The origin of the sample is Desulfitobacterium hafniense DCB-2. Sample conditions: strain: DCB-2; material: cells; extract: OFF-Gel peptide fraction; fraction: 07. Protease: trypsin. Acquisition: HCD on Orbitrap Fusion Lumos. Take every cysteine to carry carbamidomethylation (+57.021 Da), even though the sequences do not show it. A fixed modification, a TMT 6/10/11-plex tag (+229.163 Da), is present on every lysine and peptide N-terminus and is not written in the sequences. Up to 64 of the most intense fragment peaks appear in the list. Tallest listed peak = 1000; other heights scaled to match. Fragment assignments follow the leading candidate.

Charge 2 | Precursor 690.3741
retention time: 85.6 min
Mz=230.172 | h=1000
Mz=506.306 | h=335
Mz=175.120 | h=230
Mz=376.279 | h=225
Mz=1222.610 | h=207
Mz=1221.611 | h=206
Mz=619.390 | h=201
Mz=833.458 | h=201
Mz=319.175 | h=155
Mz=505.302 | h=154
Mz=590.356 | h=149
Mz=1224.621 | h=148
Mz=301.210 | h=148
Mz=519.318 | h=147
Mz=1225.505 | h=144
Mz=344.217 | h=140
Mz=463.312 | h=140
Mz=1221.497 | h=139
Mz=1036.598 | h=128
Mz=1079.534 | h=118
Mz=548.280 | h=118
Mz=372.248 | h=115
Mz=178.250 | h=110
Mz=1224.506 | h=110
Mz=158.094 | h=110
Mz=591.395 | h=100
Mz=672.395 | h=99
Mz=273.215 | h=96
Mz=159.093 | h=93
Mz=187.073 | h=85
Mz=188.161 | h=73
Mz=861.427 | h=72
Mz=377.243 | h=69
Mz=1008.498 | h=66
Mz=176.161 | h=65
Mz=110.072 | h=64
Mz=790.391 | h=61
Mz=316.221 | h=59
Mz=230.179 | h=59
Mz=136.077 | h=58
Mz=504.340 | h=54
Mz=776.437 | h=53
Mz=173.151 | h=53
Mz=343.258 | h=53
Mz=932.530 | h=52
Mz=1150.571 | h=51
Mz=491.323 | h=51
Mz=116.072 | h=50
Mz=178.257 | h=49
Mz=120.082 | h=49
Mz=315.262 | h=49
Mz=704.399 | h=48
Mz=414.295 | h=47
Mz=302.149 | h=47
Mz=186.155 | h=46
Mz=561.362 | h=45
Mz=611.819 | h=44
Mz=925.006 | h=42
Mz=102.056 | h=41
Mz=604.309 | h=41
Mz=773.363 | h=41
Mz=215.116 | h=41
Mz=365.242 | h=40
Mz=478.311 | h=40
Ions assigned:
y1: 175.12
y3: 319.18
y6: 604.31
y7: 790.39
y8: 861.43
y9: 1008.50
y10: 1079.53
b1: 301.21
b2: 372.25
b3: 519.32
b4: 590.36
b5: 776.44
b6: 833.46
b7: 932.53
y1-NH3: 158.09
y2-NH3: 215.12
y3-NH3: 302.15
y7-NH3: 773.36
a1: 273.22
a3: 491.32
immonium E: 102.06
immonium F: 120.08
immonium W: 159.09
cleaved tag: 230.17
Possible identities:
#1 AAFAWGVESGR, 99%
Chemical formula: C60[13C]4H95N16[15N]O17; Calculated monoisotopic mass: 1378.7196 Da; Share of listed intensity explained: 45%; Source protein: UDP-N-acetylmuramoyl-L-alanyl-D-glutamate--2,6-diaminopimelate ligase (murE, B8FT61); Termini: one end was not made by the enzyme; Order not fixed by the main ion series: S9-G10